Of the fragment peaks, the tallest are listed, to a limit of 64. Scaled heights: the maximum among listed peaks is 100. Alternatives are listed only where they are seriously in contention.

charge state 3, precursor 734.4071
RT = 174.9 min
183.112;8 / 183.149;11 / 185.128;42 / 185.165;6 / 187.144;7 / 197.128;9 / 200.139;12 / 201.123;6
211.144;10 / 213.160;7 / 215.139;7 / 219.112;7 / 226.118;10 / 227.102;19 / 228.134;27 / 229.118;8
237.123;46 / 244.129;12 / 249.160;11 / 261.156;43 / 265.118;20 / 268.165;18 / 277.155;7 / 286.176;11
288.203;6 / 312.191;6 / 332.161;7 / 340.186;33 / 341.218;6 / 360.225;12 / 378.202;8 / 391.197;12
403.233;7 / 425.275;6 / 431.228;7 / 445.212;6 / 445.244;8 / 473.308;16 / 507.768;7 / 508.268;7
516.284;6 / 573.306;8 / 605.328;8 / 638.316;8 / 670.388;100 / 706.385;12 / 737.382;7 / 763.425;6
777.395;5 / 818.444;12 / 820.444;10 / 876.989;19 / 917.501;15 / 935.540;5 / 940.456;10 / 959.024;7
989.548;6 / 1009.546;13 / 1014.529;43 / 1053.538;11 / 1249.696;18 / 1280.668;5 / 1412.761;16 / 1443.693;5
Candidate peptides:
1. ALTYLNLYGFKVDMVLVNK	99%
Elemental formula: C104H165N23O27S
Calculated monoisotopic mass: 2200.1966 Da
Mass error: +1.3 ppm
Share of listed intensity explained: 31%
Bond coverage: 11 of 18
Organism: Chlorobaculum tepidum
Precursor neutral mass: 2200.199 Da
Peak annotations: 185.128 [b2], 244.129 [y2-NH3], 261.156 [y2], 268.165 [b3-H2O], 286.176 [b3], 341.218 [internal LNL], 360.225 [y3], 378.202 [internal LTY], 391.197 [internal YLN], 431.228 [b4-H2O], 445.212 [internal VDMV], 473.308 [y4], 763.425 [y13²⁺], 818.444 [y7], 820.444 [y14²⁺], 876.989 [y15²⁺], 1249.696 [y11], 1412.761 [y12]

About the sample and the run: Origin (species): Chlorobaculum tepidum TLS. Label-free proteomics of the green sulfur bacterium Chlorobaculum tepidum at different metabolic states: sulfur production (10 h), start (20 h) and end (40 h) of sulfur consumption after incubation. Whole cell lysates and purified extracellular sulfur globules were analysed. Sample details: material: whole cell lysate; time: 20 hours post incubation. Protease: trypsin. Fragmentation by HCD.